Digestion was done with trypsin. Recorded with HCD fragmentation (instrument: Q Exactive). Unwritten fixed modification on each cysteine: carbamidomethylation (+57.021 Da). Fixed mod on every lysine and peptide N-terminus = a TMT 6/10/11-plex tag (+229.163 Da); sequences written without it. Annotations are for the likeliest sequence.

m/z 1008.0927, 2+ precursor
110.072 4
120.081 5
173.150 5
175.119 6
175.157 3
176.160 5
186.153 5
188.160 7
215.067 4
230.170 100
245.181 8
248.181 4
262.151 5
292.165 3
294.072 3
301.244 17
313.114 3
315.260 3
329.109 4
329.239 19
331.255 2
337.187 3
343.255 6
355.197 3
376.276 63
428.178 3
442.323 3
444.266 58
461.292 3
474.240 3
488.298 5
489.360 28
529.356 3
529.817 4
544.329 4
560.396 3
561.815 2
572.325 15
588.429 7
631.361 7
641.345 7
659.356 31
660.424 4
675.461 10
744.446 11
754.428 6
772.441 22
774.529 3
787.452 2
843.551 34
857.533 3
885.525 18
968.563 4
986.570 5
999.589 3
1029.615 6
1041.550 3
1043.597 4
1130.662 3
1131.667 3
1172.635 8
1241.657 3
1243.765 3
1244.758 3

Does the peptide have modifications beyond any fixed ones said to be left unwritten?
Yes, it is modified: dehydration on S10.

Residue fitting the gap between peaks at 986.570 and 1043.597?
A difference of 57.027 is observed; it matches glycine (G), residue mass 57.021.

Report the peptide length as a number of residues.
Length: 15 residues.

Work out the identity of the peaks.
  230.170 cleaved tag
  376.276 y1
  444.266 b2
  843.551 y6
  659.356 b4
  489.360 y2
  772.441 b5
  329.239 b1
  885.525 b6
  301.244 a1
  572.325 b3
  744.446 a5
  675.461 y4
  1172.635 b9
  641.345 b4-18
  631.361 a4
  588.429 y3
  754.428 b5-18
  1029.615 y8
  986.570 b7
  544.329 a3
  1043.597 b8
  968.563 b7-18
  774.529 y5
  1131.667 y9 13C
  1241.657 b10
  999.589 parent-17(2+)
  857.533 a6
  1130.662 y9
  355.197 int(S(-18.01)VSV)

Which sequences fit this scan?
VDQSILTGES(-18.01)VSVIK
Confidence: fairly confident

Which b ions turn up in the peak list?
b1, b2, b3, b4, b5, b6, b7, b8, b9 and b10.

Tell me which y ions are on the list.
y1, y2, y3, y4, y5, y6, y8 and y9.

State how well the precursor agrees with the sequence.
Against the calculated m/z of 1008.0931, the error is -0.4 ppm.